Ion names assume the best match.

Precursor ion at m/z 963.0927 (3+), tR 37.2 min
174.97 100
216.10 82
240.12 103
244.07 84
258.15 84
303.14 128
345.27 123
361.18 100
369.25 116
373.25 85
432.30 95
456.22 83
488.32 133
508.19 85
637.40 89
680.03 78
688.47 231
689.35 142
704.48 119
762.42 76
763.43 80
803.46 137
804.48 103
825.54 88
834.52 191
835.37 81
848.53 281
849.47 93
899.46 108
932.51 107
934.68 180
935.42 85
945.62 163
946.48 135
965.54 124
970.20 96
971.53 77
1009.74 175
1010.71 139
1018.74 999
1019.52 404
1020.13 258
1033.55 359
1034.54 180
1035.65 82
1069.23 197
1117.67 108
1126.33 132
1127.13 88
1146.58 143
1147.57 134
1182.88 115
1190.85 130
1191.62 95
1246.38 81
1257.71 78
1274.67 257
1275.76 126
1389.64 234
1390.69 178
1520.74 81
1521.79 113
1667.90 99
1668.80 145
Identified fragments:
303.14  y_2
432.30  y_3
688.47  y_5
803.46  y_6
932.51  y_7
1033.55  y_8
1146.58  y_9
1274.67  y_10
1389.64  y_11
1520.74  y_12
1667.90  y_13
834.52  y_13²⁺
934.68  y_15²⁺
970.20  y_16²⁺
1018.74  y_17²⁺
1069.23  y_18²⁺
1126.33  y_19²⁺
1190.85  y_20²⁺
508.19  b_4
637.40  b_5
1257.71  y_10-NH3
825.54  y_13-H2O²⁺
361.18  b_3-H2O
1034.54  y_8 iso1
1275.76  y_10 iso1
1390.69  y_11 iso1
Best hit: YSQEENTPAAEFMDQLTEDQKEQR (99%)
Elemental formula: C120H183N33O48S | Precursor error: -1.8 ppm | Explained intensity: 50% | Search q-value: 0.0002 | Precursor neutral mass: 2886.256 Da

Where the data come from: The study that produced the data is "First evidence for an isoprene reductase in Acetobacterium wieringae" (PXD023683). Conditions of this sample: organism: enrichment culture (Acetobacterium wieringae and Comamonas sp.); material: cells; medium: H2/bicarbonate minimal medium; treatment: no isoprene; time: 10 days. Digest: trypsin. Fragmentation: HCD; instrument: Orbitrap Fusion Lumos. Fragments were measured at unit resolution, so match them within 0.5 m/z.